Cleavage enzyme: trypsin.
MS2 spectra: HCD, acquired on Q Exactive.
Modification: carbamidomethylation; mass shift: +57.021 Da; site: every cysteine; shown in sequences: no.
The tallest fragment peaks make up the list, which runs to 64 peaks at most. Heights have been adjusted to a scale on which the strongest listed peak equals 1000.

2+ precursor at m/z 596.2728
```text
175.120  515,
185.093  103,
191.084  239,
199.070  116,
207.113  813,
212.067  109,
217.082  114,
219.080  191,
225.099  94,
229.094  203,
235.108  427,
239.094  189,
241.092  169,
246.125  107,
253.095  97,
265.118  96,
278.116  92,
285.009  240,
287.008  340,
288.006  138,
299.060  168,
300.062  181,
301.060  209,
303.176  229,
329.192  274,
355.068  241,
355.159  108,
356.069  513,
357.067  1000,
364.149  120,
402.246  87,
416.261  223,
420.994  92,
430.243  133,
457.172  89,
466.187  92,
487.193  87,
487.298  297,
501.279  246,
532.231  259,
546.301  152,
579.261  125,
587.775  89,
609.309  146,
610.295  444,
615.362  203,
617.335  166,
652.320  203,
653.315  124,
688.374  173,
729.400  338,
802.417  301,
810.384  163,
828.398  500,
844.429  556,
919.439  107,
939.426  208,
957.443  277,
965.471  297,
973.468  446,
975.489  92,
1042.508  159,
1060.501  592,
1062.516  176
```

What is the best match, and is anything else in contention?
MSEDNQALQR, firm

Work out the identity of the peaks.
175.120 y1 | 191.084 a2 | 219.080 b2 | 303.176 y2 | 416.261 y3 | 487.298 y4 | 615.362 y5 | 729.400 y6 | 844.429 y7 | 973.468 y8 | 1060.501 y9

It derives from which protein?
Protein IQ-DOMAIN 1-like isoform X1 (LOC104215442, A0A1U7VMG3, Nicotiana sylvestris), residues 180 to 189 (not unique: other genes encoding it, 2).

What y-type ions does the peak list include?
y1, y2, y3, y4, y5, y6, y7, y8 and y9.